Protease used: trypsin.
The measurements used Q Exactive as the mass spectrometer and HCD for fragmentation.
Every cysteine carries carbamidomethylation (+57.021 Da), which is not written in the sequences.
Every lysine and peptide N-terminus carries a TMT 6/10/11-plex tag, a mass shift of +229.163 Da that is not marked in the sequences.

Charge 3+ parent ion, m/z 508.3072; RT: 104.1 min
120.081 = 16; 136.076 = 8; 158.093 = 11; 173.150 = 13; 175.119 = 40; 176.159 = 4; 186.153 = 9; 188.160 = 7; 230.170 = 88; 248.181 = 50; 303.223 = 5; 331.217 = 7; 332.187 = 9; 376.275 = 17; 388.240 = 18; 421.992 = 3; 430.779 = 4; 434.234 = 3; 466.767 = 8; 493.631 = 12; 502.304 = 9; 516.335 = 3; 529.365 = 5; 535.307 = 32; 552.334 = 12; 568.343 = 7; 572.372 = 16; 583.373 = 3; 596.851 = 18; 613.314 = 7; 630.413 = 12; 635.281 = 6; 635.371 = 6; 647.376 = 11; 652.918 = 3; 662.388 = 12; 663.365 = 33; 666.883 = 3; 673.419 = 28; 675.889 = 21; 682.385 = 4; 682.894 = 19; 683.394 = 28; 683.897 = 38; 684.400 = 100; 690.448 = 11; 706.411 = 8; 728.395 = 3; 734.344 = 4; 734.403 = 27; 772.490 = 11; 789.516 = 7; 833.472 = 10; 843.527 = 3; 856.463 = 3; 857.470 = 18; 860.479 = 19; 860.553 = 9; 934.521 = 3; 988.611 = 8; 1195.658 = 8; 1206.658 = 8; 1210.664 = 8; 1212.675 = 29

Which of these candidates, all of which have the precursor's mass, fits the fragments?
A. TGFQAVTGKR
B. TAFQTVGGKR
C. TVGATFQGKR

A = TGFQAVTGKR.

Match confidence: 99%
Ion assignments: 120.081 [immonium F], 158.093 [y1-NH3], 175.119 [y1], 230.170 [whole tag], 303.223 [a1], 331.217 [b1], 388.240 [b2], 430.779 [y6²⁺], 502.304 [precursor-H2O³⁺], 516.335 [internal TGK], 535.307 [b3], 568.343 [y8²⁺], 572.372 [y3-NH3], 596.851 [y9²⁺], 635.371 [a4], 663.365 [b4], 673.419 [y4-NH3], 690.448 [y4], 706.411 [a5], 734.403 [b5], 772.490 [y5-NH3], 789.516 [y5], 833.472 [b6], 843.527 [y6-NH3], 860.553 [y6], 934.521 [b7], 988.611 [y7]